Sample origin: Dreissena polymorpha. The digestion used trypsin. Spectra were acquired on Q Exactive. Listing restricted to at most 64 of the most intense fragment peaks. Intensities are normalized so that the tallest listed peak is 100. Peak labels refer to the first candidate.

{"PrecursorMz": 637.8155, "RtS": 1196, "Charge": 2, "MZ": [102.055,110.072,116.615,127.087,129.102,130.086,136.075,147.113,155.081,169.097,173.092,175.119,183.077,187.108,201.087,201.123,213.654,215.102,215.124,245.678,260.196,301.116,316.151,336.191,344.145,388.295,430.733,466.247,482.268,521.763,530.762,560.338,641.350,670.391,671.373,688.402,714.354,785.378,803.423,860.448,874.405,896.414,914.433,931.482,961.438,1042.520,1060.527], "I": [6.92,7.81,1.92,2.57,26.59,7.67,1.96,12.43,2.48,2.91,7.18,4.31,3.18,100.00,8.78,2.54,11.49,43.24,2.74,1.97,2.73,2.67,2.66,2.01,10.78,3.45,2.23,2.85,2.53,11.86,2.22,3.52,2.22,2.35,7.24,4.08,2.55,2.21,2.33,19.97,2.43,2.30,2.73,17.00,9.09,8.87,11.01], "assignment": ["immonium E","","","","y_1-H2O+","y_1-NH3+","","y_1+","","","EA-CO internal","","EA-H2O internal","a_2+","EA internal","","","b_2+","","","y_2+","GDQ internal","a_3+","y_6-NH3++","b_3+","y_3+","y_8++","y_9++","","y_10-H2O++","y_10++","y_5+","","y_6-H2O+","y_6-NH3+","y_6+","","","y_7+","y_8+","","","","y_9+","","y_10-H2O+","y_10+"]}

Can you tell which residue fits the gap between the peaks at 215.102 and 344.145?
Gap of 129.043 observed, consistent with residue mass 129.043 for glutamate (E).

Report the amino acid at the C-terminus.
K, that is, lysine.

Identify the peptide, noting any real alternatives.
#1 DVEAGDQGDKLK (0.99)

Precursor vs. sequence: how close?
m/z calculated: 637.8148. Resulting error: +1.1 ppm.